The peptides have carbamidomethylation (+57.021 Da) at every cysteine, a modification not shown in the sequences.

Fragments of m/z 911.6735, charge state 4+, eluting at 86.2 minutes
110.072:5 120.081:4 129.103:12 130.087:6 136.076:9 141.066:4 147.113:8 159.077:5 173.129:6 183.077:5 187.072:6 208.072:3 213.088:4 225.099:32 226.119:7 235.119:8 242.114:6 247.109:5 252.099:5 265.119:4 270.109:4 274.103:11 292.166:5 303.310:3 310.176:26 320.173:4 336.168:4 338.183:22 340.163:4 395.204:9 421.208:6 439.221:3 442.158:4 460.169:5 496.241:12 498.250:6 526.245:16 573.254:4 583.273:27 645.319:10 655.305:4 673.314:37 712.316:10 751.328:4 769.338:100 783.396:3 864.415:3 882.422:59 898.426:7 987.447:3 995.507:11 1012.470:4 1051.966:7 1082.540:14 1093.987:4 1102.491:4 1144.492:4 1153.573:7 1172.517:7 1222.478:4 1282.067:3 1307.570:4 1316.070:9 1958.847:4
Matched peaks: 147.113 y1+; 310.176 y2+; 439.221 y3+; 496.241 y4+; 583.273 y5+; 712.316 y6+; 769.338 y7+; 882.422 y8+; 995.507 y9+; 1082.540 y10+; 1153.573 y11+; 225.099 b2+; 338.183 b3+; 395.204 b4+; 526.245 b5+; 673.314 b6+; 898.426 b8+; 1012.470 b9+; 987.447 b18++; 1051.966 b19++; 1102.491 b20++; 129.103 y1-H2O+; 130.087 y1-NH3+; 292.166 y2-H2O+; 421.208 y3-H2O+; 751.328 y7-H2O+; 864.415 y8-H2O+; 320.173 b3-H2O+; 655.305 b6-H2O+; 1172.517 b22-H2O++; 1316.070 b25-H2O++; 498.250 a5+; 645.319 a6+; 141.066 internal TG-H2O; 159.077 internal TG; 187.072 internal GE; 226.119 internal PQ; 274.103 internal GES; 340.163 internal PQN; 110.072 Imm-H; 120.081 Imm-F; 136.076 Imm-Y
Suggested sequence: SHLGMFPQNSTSEANRDTETGTEASILGESGEYK, secure, 99%
Mods: none | Elemental formula: C151H235N43O60S | Error: +7.4 ppm | Share of listed intensity explained: 85% | Bonds covered: 21 of 33 | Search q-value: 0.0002 | Measured neutral mass: 3642.665 Da

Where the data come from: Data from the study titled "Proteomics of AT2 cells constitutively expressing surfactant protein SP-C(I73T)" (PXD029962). The sample derives from Mus musculus. The sample was digested using trypsin. Instrument: Q Exactive HF (fragmentation by HCD).